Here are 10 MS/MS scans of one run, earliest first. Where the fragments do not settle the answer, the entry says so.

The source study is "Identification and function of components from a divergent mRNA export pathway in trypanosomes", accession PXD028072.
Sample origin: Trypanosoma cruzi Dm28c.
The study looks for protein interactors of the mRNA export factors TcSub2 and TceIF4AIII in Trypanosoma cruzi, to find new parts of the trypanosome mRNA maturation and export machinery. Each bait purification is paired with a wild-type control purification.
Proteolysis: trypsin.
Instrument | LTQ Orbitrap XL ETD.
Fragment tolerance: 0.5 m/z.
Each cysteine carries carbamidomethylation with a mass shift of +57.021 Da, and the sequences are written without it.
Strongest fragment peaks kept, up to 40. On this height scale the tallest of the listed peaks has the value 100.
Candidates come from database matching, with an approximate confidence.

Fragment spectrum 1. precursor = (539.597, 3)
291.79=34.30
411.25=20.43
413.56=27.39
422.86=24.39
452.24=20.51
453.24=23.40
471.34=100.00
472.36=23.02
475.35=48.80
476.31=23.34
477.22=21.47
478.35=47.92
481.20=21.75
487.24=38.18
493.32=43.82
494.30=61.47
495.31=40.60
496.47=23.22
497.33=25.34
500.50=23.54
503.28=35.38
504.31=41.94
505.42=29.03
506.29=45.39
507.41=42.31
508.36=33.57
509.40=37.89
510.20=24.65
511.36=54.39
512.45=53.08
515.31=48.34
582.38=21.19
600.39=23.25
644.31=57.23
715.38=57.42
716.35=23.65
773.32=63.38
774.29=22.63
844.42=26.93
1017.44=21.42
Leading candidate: [+42.0106]-TSRAEEGEDEPVKK (prob. 0.30)
Labelled peaks: 411.25: y11^3+, 422.86: y7^2+, 453.24: y4-H2O, 471.34: y4, 472.36: y4 iso1, 509.40: b9^2+, 582.38: y5-H2O, 600.39: y5, 715.38: y6, 773.32: b7, 774.29: b7 iso1, 844.42: y7, 1017.44: b9

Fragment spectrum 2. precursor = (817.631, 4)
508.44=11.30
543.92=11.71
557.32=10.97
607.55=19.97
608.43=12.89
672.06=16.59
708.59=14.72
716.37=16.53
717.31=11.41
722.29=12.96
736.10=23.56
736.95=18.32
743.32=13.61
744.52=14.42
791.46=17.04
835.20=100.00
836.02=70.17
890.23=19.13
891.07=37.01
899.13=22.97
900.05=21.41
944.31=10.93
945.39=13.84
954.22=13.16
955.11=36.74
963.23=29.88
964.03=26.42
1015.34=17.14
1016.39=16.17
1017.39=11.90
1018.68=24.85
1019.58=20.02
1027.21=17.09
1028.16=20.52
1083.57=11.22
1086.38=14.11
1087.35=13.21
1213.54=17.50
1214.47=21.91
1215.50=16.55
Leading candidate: MFAHGGDPMAAQQQQPGVMAPTSGQPHQFSK via the M+1 peak (prob. 0.90)
Labelled peaks: 508.44: y9^2+ or b10^2+, 543.92: b11^2+, 716.37: b7, 743.32: y6, 835.20: y16^2+, 899.13: y17^2+, 944.31: b9, 1015.34: b10, 1027.21: y19^2+ or b20^2+, 1086.38: b11, 1213.54: y11, 1214.47: b12, 1215.50: b12 iso1

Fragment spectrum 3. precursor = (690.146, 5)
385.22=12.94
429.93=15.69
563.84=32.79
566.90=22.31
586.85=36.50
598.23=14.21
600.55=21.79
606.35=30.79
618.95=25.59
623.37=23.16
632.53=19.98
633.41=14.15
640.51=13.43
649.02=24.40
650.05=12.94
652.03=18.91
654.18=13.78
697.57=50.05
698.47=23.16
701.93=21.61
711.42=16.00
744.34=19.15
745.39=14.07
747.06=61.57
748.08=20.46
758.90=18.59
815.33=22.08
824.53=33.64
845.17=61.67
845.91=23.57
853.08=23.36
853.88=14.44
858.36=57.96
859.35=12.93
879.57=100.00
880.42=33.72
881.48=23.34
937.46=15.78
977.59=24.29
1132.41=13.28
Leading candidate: SINIHHDPEDDELNQPVVPPPPMTLDELRK via the M+1 peak (prob. 0.80); else SIN[+0.9840]IHHDPEDDELNQPVVPPPPMTLDELRK (prob. 0.05)
Deamidation and a 13C precursor both add about 1 Da.
Labelled peaks, assuming the first: 563.84: y15^3+, 586.85: b15^3+, 600.55: y10^2+ or y16-H2O^3+, 606.35: y16^3+, 649.02: y11^2+, 697.57: y12^2+, 701.93: b12^2+, 747.06: y13^2+, 815.33: b14^2+, 845.17: y15^2+, 858.36: b23^3+, 879.57: b15^2+, 977.59: b17^2+

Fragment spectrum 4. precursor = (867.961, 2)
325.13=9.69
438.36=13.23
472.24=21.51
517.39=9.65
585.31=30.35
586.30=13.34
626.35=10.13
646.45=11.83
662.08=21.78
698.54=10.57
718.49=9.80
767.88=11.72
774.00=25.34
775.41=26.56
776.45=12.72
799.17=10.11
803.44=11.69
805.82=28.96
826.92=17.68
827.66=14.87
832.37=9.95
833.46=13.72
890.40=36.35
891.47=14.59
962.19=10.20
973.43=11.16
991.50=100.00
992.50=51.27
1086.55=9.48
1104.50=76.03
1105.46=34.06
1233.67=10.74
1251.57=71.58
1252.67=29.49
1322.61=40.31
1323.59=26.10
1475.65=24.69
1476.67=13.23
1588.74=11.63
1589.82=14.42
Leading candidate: [+27.9949]-GLTIAFLTDEEKEIK (prob. 0.45); else GLT[+27.9949]IAFLTDEEKEIK (prob. 0.40)
These differ only in where the modification sits.
Labelled peaks, assuming the first: 517.39: y4, 626.35: y10^2+, 646.45: y5, 662.08: y11^2+, 718.49: y12^2+, 775.41: y6, 776.45: y6 iso1, 890.40: y7, 891.47: y7 iso1, 973.43: y8-H2O, 991.50: y8, 992.50: y8 iso1, 1086.55: y9-H2O, 1104.50: y9, 1105.46: y9 iso1, 1233.67: y10-H2O, 1251.57: y10, 1252.67: y10 iso1, 1322.61: y11, 1323.59: y11 iso1, 1475.65: b13, 1476.67: b13 iso1, 1588.74: b14

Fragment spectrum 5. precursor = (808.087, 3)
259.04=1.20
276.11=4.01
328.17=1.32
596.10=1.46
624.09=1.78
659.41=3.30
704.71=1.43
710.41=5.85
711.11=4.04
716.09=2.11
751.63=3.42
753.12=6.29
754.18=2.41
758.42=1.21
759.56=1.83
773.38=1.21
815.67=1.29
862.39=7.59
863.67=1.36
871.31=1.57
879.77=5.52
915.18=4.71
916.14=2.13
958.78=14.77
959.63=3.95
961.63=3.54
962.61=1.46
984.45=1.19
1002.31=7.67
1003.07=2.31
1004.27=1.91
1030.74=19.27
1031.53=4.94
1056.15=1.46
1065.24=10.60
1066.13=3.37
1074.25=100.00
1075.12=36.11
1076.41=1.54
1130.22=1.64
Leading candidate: FQSGSSAQQAIAGLNGFNILN[+0.9840]KR (prob. 0.55); else FQSGSSAQQAIAGLNGFN[+0.9840]ILNKR (prob. 0.25); else FQSGSSAQQAIAGLN[+0.9840]GFNILNKR (prob. 0.15)
These differ only in where the modification sits.
Labelled peaks, assuming the first: 276.11: b2, 659.41: y12^2+, 716.09: y13^2+, 751.63: y14^2+, 879.77: y16^2+, 915.18: y17^2+, 958.78: y18^2+, 1002.31: y19^2+, 1030.74: y20^2+, 1065.24: y21-H2O^2+, 1074.25: y21^2+

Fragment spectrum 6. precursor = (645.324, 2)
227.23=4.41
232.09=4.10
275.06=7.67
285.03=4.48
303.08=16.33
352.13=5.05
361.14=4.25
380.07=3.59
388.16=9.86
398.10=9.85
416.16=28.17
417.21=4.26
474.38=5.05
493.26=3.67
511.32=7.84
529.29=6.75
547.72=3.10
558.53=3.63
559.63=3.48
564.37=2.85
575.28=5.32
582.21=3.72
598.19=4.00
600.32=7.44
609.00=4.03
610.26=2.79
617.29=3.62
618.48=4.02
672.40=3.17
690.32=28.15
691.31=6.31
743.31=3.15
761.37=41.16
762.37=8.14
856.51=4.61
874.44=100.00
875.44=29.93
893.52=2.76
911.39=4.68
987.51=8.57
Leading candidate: [+26.0157]-EM[+15.9949]ILADTLEGR (prob. 0.80)
Labelled peaks: 232.09: y2, 275.06: a2, 285.03: b2-H2O, 303.08: b2, 361.14: y3, 388.16: a3, 398.10: b3-H2O, 416.16: b3, 417.21: b3 iso1, 474.38: y4, 511.32: b4-H2O, 529.29: b4, 575.28: y5, 582.21: b5-H2O, 600.32: b5, 672.40: y6-H2O, 690.32: y6, 691.31: y6 iso1, 743.31: y7-H2O, 761.37: y7, 762.37: y7 iso1, 856.51: y8-H2O, 874.44: y8, 875.44: y8 iso1, 911.39: b8-H2O, 987.51: y9

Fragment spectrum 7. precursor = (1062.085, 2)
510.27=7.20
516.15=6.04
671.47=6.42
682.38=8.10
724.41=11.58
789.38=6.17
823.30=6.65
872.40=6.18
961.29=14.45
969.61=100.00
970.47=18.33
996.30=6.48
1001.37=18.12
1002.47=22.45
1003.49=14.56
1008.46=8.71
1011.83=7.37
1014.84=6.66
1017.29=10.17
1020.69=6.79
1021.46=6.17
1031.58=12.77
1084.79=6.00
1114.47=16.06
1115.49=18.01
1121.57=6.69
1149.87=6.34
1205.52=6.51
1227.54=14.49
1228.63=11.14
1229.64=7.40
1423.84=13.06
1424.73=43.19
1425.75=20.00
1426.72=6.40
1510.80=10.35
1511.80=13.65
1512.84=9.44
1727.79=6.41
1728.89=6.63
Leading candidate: ALPISESPVLLNYTLSTFR via the M+2 peak (prob. 0.50); else ALPISESPVLLN[+0.9840]YTLSTFR via the M+1 peak (prob. 0.40)
Deamidation and a 13C precursor both add about 1 Da.
Labelled peaks, assuming the first: 510.27: y4, 724.41: y6, 1001.37: y8, 1114.47: y9, 1227.54: y10, 1228.63: y10 iso1, 1423.84: y12, 1510.80: y13

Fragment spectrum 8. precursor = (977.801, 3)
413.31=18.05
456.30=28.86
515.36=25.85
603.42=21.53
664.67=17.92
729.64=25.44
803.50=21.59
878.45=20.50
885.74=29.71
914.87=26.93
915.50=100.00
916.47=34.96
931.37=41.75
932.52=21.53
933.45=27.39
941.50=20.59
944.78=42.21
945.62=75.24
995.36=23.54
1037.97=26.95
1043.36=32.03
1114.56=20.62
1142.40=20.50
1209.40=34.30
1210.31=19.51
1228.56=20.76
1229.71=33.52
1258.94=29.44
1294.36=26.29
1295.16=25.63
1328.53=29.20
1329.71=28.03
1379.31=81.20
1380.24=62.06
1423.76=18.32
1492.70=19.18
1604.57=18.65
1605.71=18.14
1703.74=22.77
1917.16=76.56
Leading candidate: [+27.9949]-SPSTGENFFFGEYLVNAQGEDVVAGIR (prob. 0.15); else S[+27.9949]PSTGENFFFGEYLVNAQGEDVVAGIR (prob. 0.10); else SPS[+27.9949]TGENFFFGEYLVNAQGEDVVAGIR (prob. 0.10); else SPST[+27.9949]GENFFFGEYLVNAQGEDVVAGIR (prob. 0.05)
These differ only in where the modification sits.
Labelled peaks, assuming the first: 515.36: y5, 664.67: y13^2+ or b12^2+, 915.50: y9, 916.47: y9 iso1, 944.78: b17^2+, 995.36: b9, 1043.36: y10, 1114.56: y11, 1142.40: b10, 1209.40: b22^2+, 1228.56: y12, 1258.94: b23^2+, 1294.36: b24^2+, 1328.53: b12, 1329.71: b12 iso1, 1379.31: b26^2+, 1423.76: y14-NH3, 1604.57: b14, 1605.71: b14 iso1, 1703.74: b15

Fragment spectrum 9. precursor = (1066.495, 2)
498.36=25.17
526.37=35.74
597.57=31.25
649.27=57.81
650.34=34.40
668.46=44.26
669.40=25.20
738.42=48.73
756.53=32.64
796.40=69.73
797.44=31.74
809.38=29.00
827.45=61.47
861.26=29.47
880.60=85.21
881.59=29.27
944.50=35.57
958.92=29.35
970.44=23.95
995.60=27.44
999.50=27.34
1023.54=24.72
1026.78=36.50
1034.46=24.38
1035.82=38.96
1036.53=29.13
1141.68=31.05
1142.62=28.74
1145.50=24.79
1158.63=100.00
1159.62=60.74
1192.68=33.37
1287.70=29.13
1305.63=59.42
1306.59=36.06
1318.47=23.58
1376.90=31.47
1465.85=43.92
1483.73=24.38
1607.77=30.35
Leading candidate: [+26.0157]-TIGVEDDAFNTFFSETGAGK (prob. 0.35)
Labelled peaks: 498.36: a5, 526.37: b5, 649.27: y7, 738.42: b7-H2O, 756.53: b7, 796.40: y8, 797.44: y8 iso1, 809.38: b8-H2O, 827.45: b8, 1158.63: y11, 1159.62: y11 iso1, 1287.70: y12-H2O, 1305.63: y12, 1306.59: y12 iso1, 1318.47: b12-H2O, 1376.90: y13, 1483.73: b13

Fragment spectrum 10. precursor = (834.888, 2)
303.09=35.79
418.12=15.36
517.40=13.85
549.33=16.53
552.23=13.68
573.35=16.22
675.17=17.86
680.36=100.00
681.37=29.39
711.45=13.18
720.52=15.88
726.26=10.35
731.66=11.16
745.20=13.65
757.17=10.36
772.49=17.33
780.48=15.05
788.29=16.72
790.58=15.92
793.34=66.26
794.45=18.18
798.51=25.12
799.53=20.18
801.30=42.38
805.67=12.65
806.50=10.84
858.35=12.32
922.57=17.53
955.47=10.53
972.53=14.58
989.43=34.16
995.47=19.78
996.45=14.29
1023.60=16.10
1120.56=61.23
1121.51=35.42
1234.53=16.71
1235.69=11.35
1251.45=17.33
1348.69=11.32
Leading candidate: [+26.0157]-FM[+15.9949]NNPTEIYVDQR (prob. 0.85)
Labelled peaks: 303.09: y2, 418.12: y3 or b3-NH3, 517.40: y4, 549.33: b4, 680.36: y5, 681.37: y5 iso1, 793.34: y6, 794.45: y6 iso1, 858.35: b7-H2O, 922.57: y7, 972.53: b8-NH3, 989.43: b8, 1023.60: y8, 1120.56: y9, 1121.51: y9 iso1, 1234.53: y10 or b10-NH3, 1251.45: b10, 1348.69: y11